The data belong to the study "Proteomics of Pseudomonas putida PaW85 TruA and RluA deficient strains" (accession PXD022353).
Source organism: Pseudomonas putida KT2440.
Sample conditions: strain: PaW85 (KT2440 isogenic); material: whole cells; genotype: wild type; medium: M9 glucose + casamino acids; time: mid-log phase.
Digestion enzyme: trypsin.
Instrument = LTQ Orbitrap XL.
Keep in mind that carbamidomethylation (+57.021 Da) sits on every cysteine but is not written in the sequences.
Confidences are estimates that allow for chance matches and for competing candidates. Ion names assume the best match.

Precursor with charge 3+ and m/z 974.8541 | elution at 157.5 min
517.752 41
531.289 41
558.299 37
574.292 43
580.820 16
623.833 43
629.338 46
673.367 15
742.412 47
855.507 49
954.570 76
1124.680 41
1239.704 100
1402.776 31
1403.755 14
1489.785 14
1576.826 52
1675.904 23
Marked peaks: 558.299 = y5, 629.338 = y6, 742.412 = y7, 855.507 = y8, 954.570 = y9, 1124.680 = y11, 1239.704 = y12, 1402.776 = y13, 1489.785 = y14, 1576.826 = y15, 1675.904 = y16
Peptide call: ANPDLDKGSHIVVSSYN(deam)GIVLLAGQTPR
Certainty: 90%
Modifications: deamidation on N17
Molecular formula: C128H208N36O42
Theoretical neutral mass: 2921.5247 Da
Precursor error: +5.4 ppm
Matched intensity: 71%
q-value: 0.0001
Measured neutral mass: 2921.540 Da